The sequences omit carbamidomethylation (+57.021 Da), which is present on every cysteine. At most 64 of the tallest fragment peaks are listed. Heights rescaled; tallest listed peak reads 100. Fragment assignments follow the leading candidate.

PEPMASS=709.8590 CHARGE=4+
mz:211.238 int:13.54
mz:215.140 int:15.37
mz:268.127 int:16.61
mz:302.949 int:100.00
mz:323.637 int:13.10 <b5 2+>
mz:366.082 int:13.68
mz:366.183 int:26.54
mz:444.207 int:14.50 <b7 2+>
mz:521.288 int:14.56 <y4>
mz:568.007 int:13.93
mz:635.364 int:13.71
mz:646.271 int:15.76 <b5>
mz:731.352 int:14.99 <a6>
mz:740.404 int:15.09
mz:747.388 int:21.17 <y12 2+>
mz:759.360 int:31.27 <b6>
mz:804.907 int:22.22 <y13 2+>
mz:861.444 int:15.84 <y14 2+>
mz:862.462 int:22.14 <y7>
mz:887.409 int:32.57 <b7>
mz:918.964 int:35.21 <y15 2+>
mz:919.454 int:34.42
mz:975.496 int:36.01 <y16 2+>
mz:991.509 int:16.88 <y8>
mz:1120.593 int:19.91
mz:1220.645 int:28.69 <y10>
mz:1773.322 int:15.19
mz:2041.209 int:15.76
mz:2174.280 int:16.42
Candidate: SCNRQLQIDIDCLTKEIDLFQAR
Estimated confidence: very high
PTMs: only the fixed ones | Formula: C119H198N36O40S2 | Calculated mass: 2835.4007 Da | Bonds covered: 11 of 22 | Protein: TGF-beta-activated kinase 1 and MAP3K7-binding protein 2 (TAB2, Q9NYJ8) | Residues: 597-619

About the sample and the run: The sample derives from Homo sapiens. Affinity purification–mass spectrometry to identify interaction partners of the histone acetyltransferase KAT6A. FLAG-HA-tagged wild-type KAT6A, a winged helix WH1 KQ-AA DNA-binding mutant and a FLAG-HA-GFP control were stably expressed in HEK293 cells and immunoprecipitated, in biological triplicates. The sample: strain: HEK293; material: cells; extract: FLAG immunoprecipitation. Proteolysis: trypsin. For these measurements the instrument was Q Exactive HF and fragmentation was done by HCD.